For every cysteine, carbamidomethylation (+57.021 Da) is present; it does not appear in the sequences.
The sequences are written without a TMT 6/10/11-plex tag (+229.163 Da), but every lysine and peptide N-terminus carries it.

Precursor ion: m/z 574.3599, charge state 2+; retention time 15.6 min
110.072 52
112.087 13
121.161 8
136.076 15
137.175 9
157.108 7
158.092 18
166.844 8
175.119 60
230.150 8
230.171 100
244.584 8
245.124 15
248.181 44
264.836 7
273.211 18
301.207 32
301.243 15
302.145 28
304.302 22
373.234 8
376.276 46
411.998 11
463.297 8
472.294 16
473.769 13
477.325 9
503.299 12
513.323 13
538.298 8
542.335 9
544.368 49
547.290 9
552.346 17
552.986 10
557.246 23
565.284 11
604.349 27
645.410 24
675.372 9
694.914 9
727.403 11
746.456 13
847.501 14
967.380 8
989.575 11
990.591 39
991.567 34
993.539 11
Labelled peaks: 376.276: y1, 544.368: y3, 645.410: y4, 746.456: y5, 847.501: y6, 301.207: b1, 503.299: b3, 604.349: b4, 273.211: a1, 230.171: whole tag
Top hit: ATTTPAK [confident, 99%]
PTMs: only the fixed ones | Calculated monoisotopic mass: 1146.7014 Da | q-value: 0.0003 | Neutral mass: 1146.705 Da | Order taken from the database: P5-A6

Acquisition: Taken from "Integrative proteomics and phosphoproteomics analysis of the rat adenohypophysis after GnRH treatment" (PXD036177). In terms of species, the sample is from Rattus norvegicus. The protease used was trypsin. The measurements used Q Exactive HF as the mass spectrometer and HCD for fragmentation.